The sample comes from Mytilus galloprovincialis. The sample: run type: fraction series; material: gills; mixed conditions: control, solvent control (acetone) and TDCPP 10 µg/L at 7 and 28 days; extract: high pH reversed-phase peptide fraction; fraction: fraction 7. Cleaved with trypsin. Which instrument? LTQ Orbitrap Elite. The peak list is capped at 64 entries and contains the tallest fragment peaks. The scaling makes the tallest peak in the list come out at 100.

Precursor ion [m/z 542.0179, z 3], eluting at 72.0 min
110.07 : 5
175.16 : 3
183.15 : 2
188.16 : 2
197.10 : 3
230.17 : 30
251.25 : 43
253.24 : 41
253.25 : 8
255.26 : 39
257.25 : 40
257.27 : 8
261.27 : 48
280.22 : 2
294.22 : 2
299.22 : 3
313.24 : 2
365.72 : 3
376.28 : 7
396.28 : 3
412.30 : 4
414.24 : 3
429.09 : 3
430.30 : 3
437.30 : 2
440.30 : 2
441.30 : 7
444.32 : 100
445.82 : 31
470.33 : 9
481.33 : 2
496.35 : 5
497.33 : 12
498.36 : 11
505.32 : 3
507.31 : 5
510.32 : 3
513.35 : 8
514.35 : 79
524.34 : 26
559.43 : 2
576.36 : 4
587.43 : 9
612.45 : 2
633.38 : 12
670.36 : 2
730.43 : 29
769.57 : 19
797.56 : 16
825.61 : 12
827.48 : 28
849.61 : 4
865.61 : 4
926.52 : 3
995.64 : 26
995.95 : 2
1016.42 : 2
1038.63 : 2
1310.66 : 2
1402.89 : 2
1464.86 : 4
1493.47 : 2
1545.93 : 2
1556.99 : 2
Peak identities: 230.17 tag ion, 294.22 b1²⁺, 365.72 y5²⁺, 376.28 y1, 414.24 y6²⁺, 496.35 b5²⁺, 505.32 y2, 559.43 a1, 576.36 y3, 587.43 b1, 633.38 y4, 730.43 y5, 769.57 a3, 797.56 b3, 827.48 y6
Sequence: (tmt)-K(tmt)PLPPGAEK(tmt) (99%)
Monoisotopic mass: 1623.0328 Da
Precursor mass error: -0.6 ppm
Intensity explained: 21%
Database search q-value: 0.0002
From protein: Oxysterol-binding protein 1 (MGAL_10B045262, A0A8B6HD93)
Position in protein: 154-162